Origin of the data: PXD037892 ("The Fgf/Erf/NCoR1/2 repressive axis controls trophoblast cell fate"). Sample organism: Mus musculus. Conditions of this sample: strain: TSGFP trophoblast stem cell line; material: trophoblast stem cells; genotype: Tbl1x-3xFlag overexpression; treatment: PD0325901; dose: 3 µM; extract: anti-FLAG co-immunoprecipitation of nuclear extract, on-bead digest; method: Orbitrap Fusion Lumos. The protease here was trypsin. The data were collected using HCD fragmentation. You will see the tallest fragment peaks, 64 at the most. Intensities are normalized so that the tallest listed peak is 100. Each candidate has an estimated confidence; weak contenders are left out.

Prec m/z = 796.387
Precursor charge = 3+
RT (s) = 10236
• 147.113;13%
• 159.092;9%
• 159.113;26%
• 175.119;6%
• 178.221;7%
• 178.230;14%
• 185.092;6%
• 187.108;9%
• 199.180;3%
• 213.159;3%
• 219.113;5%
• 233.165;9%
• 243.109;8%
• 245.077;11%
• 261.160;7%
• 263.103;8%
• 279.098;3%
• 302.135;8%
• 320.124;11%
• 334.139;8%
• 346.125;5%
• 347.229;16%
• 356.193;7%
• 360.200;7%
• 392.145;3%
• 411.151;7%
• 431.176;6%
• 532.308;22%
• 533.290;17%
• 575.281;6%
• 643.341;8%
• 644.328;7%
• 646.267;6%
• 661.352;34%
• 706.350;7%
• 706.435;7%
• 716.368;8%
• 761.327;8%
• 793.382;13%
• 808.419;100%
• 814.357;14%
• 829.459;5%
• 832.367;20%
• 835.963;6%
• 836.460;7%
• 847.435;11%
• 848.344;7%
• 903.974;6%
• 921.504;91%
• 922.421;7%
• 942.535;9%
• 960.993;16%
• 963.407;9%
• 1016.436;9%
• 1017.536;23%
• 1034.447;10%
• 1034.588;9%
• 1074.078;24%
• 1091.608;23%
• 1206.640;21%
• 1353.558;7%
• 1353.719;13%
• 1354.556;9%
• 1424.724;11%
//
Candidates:
#1 SVDETTQAMAFDGIIFQGQ(deam)SLK	favoured
#2 SVDETTQAMAFDGIIFQ(deam)GQSLK	outside chance
The fragments leave the site open.
Protein: Splicing factor U2AF 65 kDa subunit (U2af2, P26369); Position in protein: 204-225; Species: Mus musculus
Peak assignments for the first candidate:
* 147.113 = y_1
* 347.229 = y_3
* 533.290 = y_5
* 661.352 = y_6
* 808.419 = y_7
* 921.504 = y_8
* 1034.588 = y_9
* 1091.608 = y_10
* 1206.640 = y_11
* 1353.719 = y_12
* 187.108 = b_2
* 302.135 = b_3
* 431.176 = b_4
* 761.327 = b_7
* 832.367 = b_8
* 963.407 = b_9
* 1034.447 = b_10
* 1353.558 = b_13
* 643.341 = y_6-18
* 644.328 = y_6-17
* 814.357 = b_8-18
* 1016.436 = b_10-18
* 159.113 = a_2
* 219.113 = int. AF
* 233.165 = int. IF-28
* 245.077 = int. DE
* 261.160 = int. IF
* 263.103 = int. FD
* 320.124 = int. FDG
* 334.139 = int. AFD
* 346.125 = int. DET
* 1354.556 = b_13+i